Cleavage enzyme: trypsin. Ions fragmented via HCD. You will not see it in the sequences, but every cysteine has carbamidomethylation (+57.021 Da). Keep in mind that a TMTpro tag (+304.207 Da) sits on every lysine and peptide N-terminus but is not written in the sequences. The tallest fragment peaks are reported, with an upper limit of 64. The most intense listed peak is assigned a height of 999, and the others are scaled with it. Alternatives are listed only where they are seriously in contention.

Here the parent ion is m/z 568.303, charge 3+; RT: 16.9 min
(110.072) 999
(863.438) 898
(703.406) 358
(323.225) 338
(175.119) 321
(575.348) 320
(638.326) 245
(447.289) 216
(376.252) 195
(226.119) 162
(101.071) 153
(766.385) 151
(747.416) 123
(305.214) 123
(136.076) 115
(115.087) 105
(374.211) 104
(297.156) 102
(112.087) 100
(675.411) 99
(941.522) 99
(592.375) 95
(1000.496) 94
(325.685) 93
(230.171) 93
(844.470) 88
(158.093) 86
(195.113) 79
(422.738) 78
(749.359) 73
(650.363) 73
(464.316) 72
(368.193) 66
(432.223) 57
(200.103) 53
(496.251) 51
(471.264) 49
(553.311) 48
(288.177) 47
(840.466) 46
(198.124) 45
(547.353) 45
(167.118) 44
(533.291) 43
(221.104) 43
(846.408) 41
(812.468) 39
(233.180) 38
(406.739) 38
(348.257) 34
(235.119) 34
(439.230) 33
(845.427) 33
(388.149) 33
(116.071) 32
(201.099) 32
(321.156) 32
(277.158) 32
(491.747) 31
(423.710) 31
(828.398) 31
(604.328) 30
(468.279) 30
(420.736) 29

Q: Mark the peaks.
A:
y(1)	175.119
y(4)	496.251
y(6)	638.326
y(7)	766.385
y(8)	863.438
y(8)²⁺	432.223
y(9)	1000.496
b(1)	376.252
b(2)	447.289
b(3)	575.348
b(4)	703.406
b(5)	840.466
b(5)²⁺	420.736
b(7)²⁺	533.291
b(9)²⁺	604.328
y(1)-NH3	158.093
y(2)-NH3	321.156
y(7)-NH3	749.359
y(8)-H2O	845.427
y(8)-NH3	846.408
y(8)-NH3²⁺	423.710
y(9)-H2O²⁺	491.747
a(1)	348.257
a(3)	547.353
a(4)	675.411
a(5)	812.468
int PQ-CO	198.124
int AQ	200.103
int PQ	226.119
int HP	235.119
int PQA	297.156
int PQAA	368.193
int PQAAA	439.230
immonium Q	101.071
immonium H	110.072
immonium R-NH3	112.087
immonium Y	136.076
intact tag	305.214

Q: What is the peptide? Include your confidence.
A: AAQQHPQAAASYR
Est. probability: 0.99